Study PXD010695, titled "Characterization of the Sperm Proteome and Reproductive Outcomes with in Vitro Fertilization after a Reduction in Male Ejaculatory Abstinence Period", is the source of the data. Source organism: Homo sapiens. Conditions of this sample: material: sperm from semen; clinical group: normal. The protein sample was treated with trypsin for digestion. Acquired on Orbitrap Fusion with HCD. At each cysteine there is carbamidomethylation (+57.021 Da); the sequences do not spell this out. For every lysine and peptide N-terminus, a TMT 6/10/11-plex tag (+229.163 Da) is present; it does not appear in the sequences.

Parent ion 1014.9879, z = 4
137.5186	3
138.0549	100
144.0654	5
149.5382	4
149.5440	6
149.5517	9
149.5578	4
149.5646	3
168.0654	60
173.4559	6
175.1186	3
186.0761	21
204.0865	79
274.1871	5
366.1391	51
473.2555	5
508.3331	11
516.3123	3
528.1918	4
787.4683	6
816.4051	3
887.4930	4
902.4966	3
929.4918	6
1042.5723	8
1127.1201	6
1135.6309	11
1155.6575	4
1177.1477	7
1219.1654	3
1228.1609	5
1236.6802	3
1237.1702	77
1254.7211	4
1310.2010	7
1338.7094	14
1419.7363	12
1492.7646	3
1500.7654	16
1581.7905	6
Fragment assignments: y(1) (175.1186); y(2) (274.1871); y(4) (516.3123); y(7) (787.4683); y(8) (902.4966); b(2) (473.2555); b(5) (816.4051); b(6) (929.4918); b(7) (1042.5723); b(8) (1155.6575); b(9) (1254.7211); HexNAc fragment (138.0549); HexNAc fragment (144.0654); HexNAc-2H2O (168.0654); HexNAc-H2O (186.0761); HexNAc (204.0865); HexHexNAc (366.1391); Hex2HexNAc (528.1918); Y0++ (1135.6309); Y1++ (1237.1702); Y2++ (1338.7094); Y3++ (1419.7363); Y4++ (1500.7654); Y5++ (1581.7905)
What it could be:
1. QDQQSIILVNDSAILEVR carrying about 1785 Da of N-glycan of unsettled composition, taking the precursor as the M+2 isotope peak, good
Neutral mass: 4055.922 Da